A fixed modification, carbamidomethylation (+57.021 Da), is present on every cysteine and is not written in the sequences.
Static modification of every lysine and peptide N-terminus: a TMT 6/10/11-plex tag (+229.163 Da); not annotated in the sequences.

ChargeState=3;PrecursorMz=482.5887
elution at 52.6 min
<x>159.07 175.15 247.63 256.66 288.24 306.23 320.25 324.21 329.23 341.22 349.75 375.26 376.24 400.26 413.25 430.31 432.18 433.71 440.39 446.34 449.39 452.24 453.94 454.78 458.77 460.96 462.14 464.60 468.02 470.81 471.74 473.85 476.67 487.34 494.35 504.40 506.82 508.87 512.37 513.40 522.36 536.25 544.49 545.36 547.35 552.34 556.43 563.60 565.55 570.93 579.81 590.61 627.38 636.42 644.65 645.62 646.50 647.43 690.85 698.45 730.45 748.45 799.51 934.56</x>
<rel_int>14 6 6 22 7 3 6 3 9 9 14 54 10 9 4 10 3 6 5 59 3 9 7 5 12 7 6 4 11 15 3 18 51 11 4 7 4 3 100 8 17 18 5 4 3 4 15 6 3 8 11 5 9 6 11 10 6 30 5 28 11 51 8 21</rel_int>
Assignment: SLGCTWHSLR [99%]
Elemental formula: C60[13C]4H101N18[15N]O17S
Precursor error: -0.4 ppm
Share of listed intensity explained: 66%
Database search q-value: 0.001
From protein: Interferon-inducible double-stranded RNA-dependent protein kinase activator A (PRKRA, O75569)
Precursor neutral mass: 1444.744 Da
Explained peaks:
y1: 175.15
y2: 288.24
y3: 375.26
y4: 512.37
y4^2: 256.66
y5: 698.45
y5^2: 349.75
y6: 799.51
y6^2: 400.26
y8^2: 508.87
y9^2: 565.55
b2: 430.31
b3: 487.34
b4: 647.43
b5: 748.45
b6: 934.56
b6^2: 468.02
b7^2: 536.25
b8^2: 579.81
b9^2: 636.42
y4-H2O: 494.35
y9-H2O^2: 556.43
b5-H2O: 730.45
b6-H2O^2: 458.77
b9-H2O^2: 627.38
p-H2O^3: 476.67
imm W: 159.07
y3 M+1: 376.24
y4 M+1: 513.40

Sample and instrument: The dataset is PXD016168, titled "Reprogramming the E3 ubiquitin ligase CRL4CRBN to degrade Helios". Sampled organism(s): Homo sapiens. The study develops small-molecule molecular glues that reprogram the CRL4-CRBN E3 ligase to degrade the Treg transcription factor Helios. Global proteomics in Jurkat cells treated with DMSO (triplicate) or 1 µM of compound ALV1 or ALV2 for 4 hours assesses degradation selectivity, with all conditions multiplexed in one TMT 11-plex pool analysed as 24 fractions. Cleaved with trypsin. Fragmentation: CID; instrument: Orbitrap Fusion Lumos. Fragments were measured at unit resolution, so match them within 0.5 m/z.